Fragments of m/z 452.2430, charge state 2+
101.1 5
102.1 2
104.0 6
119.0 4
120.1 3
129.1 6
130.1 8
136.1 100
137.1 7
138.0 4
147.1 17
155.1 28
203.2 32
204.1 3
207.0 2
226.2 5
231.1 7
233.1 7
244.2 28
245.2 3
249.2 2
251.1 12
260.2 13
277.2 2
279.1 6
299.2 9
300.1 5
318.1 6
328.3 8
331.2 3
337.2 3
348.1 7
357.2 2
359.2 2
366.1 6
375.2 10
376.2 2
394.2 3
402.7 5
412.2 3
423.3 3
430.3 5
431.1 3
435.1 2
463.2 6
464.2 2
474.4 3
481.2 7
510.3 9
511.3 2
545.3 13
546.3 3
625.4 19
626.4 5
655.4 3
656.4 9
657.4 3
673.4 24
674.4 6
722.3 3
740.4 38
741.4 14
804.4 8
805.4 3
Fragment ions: 740.4 b7-NH3; 203.2 a2; 244.2 y2; 673.4 y6; 147.1 y1; 741.4 b7-NH3 iso1; 545.3 y5; 375.2 y3; 656.4 y6-NH3; 804.4 y7; 130.1 y1-NH3; 231.1 b2; 104.0 M immonium; 674.4 y6 iso1; 129.1 y1-H2O; 430.3 b4; 226.2 y2-H2O; 402.7 y7²⁺; 412.2 b4-H2O; 546.3 y5 iso1; 655.4 y6-H2O; 657.4 y6-NH3 iso1; 474.4 y4; 331.2 a3; 805.4 y7 iso1; 337.2 y6²⁺; 359.2 b3; 357.2 y3-H2O; 376.2 y3 iso1
Suggested sequence: VMQAVMPK
Match probability: 99%
Other contenders: nothing close
PTMs: none
Formula: C39H70N10O10S2
Monoisotopic mass: 902.4718 Da
Backbone bonds with an ion: 7 of 7
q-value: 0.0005
Protein: GatB/Yqey domain protein (Ccel_2093, B8I405)
Position in protein: 121-128
Organism: Ruminiclostridium cellulolyticum
Observed mass: 902.471 Da

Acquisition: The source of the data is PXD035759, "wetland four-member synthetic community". Experimental condition: organism: Ruminiclostridium cellulolyticum + Desulfovibrio vulgaris + Methanospirillum hungatei + Methanosaeta concilii; strain: H10 + Hildenborough + JF-1 + GP6; material: cells (quad-culture cell pellet); medium: modified VM medium with 10 g/L cellulose. The proteins underwent trypsin digestion. Acquisition details: instrument LTQ Orbitrap Elite, fragmentation HCD. Expect fragment mass errors of up to 0.5 m/z.